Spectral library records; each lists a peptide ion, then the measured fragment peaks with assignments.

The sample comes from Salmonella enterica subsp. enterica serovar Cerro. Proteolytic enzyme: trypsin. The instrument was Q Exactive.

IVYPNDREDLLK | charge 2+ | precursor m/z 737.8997
110.071 4
120.081 6
129.102 33 [y1-18]
130.086 35 [y1-17]
131.082 4
136.076 75 [immonium Y]
147.113 57 [y1]
159.077 8
166.086 6
173.092 3
175.119 5
185.165 100 [a2]
213.124 6
213.159 83 [b2]
233.165 4
235.144 5
242.187 2 [y2-18]
247.111 5
249.091 2
258.144 11
260.197 17 [y2]
310.176 6
331.202 6
348.160 3
364.153 3
373.280 11 [y3]
376.222 4 [b3]
420.696 3
445.684 3
488.228 3
550.290 41 [y9^2+]
613.022 2
623.310 6 [y10-17^2+]
624.207 3
631.821 51 [y10^2+]
681.352 7 [y11^2+]
686.311 2
727.298 14 [int. PNDRED]
773.443 6 [y6]
840.387 8
841.366 5
890.366 12
953.468 11
969.430 15
970.420 8
971.477 8
1002.521 7 [y8]
1003.439 12
1070.474 7
1081.555 5 [y9-18]
1082.543 5 [y9-17]
1088.526 2
1099.573 81 [y9]
1102.518 23 [b9]
1116.524 9
1134.547 8
1135.517 5
1215.598 15 [b10]
1245.614 5 [y10-17]
1262.640 39 [y10]
1300.675 7
1328.675 10 [b11]
1329.656 6
1361.676 6
Assignment confidence: 0.99

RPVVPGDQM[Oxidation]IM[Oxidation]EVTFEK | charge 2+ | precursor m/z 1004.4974
147.113 9 [y1]
157.108 3
175.118 2
201.123 2 [int. VT]
221.127 4 [int. TF-28]
240.133 5
246.155 10
249.122 6 [int. TF]
254.159 5 [b2]
258.145 12 [y2-18]
276.154 12 [y2]
277.084 2 [int. M[Oxidation]E]
335.143 7
353.226 6 [b3]
423.223 20 [y3]
424.302 12 [a4]
434.210 2
452.297 38 [b4]
498.747 7 [b9^2+]
524.272 26 [y4]
525.269 5
533.279 2
555.286 6 [b10^2+]
596.802 2
623.333 9 [y5]
628.805 5 [b11^2+]
629.325 2
661.325 7
693.323 8 [b12^2+]
711.363 2
721.396 34 [b7]
742.862 5 [b13^2+]
752.386 8 [y6]
761.387 2
784.379 2 [b14-18^2+]
821.455 2 [a8]
835.413 2 [y7-64]
849.451 7 [b8]
870.362 2
899.426 2 [y7]
929.478 2
931.473 7
931.992 9
940.497 55
963.493 16
972.497 100 [p-64^2+]
995.480 7 [p-18^2+]
995.989 10 [p-17^2+]
997.477 2
1017.582 4
1045.565 5
1081.588 8
1109.569 10 [b10]
1192.603 5 [b11-64]
1223.581 2
1257.656 8
1321.646 9 [b12-64]
1385.643 4 [b12]
1392.687 2
1420.720 9 [b13-64]
1428.690 3
1457.772 2
1484.715 5 [b13]
1797.868 2 [b16-64]
Assignment confidence: 0.99

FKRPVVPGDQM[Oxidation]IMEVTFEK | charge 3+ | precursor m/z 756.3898
169.134 5 [int. PV-28]
197.128 10 [int. PV]
201.123 4 [int. VT]
223.107 3
226.118 3
240.133 4
249.122 5 [int. TF]
258.145 14 [y2-18]
261.090 10 [int. ME]
270.108 25 [int. PGD]
276.155 9 [y2]
277.118 5 [int. FE]
287.134 10
296.196 3 [int. PVV]
312.156 3
349.228 4
350.237 11
398.166 13 [int. PGDQ]
412.756 3 [b7^2+]
423.223 24 [y3]
432.270 21 [b3]
481.206 8
498.783 5 [b9^2+]
499.286 10
507.298 8
507.802 9
513.284 3
524.272 36 [y4]
548.817 11
562.812 25 [b10^2+]
586.800 9
590.341 3
595.321 4
600.402 8
604.332 9
622.832 3
623.340 20 [y5]
627.318 4 [b11-18^2+]
627.814 11 [b11-17^2+]
628.397 11 [b5]
636.328 27 [b11^2+]
646.874 4
679.380 3
692.874 3 [b12^2+]
693.375 4 [b12^2+ M+1]
699.464 51 [a6]
727.459 100 [b6]
729.709 4
734.368 5 [y6-18]
735.056 5 [p-64^3+]
735.390 16
739.355 4
752.383 30 [y6]
770.856 18 [y13^2+]
881.529 15 [b8]
883.422 63 [y7]
996.533 70
998.550 10
1079.551 4 [y9-64]
1080.553 9
1124.619 10 [b10]
1143.544 4 [y9]
1162.538 4
1254.578 3 [y10-17]
Assignment confidence: 0.99